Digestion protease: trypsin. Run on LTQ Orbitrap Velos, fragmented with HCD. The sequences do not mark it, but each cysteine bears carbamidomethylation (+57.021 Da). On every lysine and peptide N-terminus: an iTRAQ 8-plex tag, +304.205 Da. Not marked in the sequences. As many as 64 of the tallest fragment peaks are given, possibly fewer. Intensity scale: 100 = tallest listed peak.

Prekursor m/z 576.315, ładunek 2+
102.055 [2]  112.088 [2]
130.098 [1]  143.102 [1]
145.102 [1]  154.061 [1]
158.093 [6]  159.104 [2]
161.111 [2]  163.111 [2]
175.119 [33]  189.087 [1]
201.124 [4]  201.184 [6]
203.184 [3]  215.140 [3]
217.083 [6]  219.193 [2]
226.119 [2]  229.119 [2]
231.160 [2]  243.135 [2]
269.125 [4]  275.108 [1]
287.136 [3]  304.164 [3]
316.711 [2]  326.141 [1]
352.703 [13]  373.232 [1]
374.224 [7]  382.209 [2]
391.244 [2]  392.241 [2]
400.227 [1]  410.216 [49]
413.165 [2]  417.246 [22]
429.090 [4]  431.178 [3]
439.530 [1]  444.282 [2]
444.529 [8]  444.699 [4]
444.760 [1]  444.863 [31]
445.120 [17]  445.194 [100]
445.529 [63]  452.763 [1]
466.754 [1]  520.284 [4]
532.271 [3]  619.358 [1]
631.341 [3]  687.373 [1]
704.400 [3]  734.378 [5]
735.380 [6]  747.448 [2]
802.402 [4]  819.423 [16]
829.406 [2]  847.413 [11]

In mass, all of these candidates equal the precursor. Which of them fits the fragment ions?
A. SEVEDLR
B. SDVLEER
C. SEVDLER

It's C: SEVDLER.

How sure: 99%
Labelled peaks:
ion	m/z
immonium E	102.055
immonium R-NH3	112.088
y1-NH3	158.093
y1	175.119
y2-NH3	287.136
y2	304.164
b1	392.241
y3	417.246
y4	532.271
y5	631.341
b4	735.380